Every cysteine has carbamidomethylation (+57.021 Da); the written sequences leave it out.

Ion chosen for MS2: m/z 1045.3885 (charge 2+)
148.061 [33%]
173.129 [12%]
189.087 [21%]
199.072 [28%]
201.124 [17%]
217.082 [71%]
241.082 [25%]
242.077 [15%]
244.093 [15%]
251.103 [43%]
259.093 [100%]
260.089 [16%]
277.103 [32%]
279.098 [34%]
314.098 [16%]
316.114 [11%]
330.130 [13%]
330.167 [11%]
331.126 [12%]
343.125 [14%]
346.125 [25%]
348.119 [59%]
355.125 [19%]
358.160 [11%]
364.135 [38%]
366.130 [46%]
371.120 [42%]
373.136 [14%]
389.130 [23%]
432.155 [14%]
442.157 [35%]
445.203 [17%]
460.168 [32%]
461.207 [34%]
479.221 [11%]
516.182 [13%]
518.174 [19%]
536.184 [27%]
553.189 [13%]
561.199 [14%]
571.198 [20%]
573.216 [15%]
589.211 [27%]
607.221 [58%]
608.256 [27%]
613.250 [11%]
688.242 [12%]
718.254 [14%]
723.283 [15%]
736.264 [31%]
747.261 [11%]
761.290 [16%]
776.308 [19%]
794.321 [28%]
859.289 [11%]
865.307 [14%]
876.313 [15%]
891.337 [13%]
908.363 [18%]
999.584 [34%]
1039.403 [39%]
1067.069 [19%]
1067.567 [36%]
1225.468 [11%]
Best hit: DYSLEDANMDAEEAGDSEE (prob. 0.99)
Elemental formula: C82H120N20O42S | Theoretical neutral mass: 2088.7590 Da | Share of listed intensity explained: 71% | Backbone bonds with an ion: 14 of 18 | Organism: Photorhabdus laumondii | Measured neutral mass: 2088.762 Da
Explained peaks: y_2-H2O 259.093 | int. SE 217.082 | b_3-H2O 348.119 | y_6 607.221 | b_3 366.130 | a_2 251.103 | b_9 1039.403 | y_3 364.135 | b_4-H2O 461.207 | b_2 279.098 | y_1 148.061 | y_2 277.103 | y_7 736.264 | b_7 794.321 | int. SE-H2O 199.072 | y_6-H2O 589.211 | y_5 536.184 | b_5 608.256 | y_3-H2O 346.125 | int. GDSE 389.130 | int. SE-CO 189.087 | b_7-H2O 776.308 | y_5-H2O 518.174 | b_8 908.363 | int. SL 201.124 | int. GDS 260.089 | int. GDS-H2O 242.077 | int. AGD 244.093 | b_6 723.283 | int. EAGD 373.136 | y_8 865.307 | y_7-H2O 718.254 | int. DANM 432.155 | int. AEE 330.130 | b_8-NH3 891.337 | int. SL-CO 173.129 | int. AGDS 331.126 | int. SLE 330.167 | int. EDA 316.114 | b_11 1225.468 | int. LED 358.160

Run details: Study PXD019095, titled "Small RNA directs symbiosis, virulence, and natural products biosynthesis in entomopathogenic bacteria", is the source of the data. Species: Photorhabdus laumondii. The digestion used trypsin. Mass spectrometer used: Q Exactive.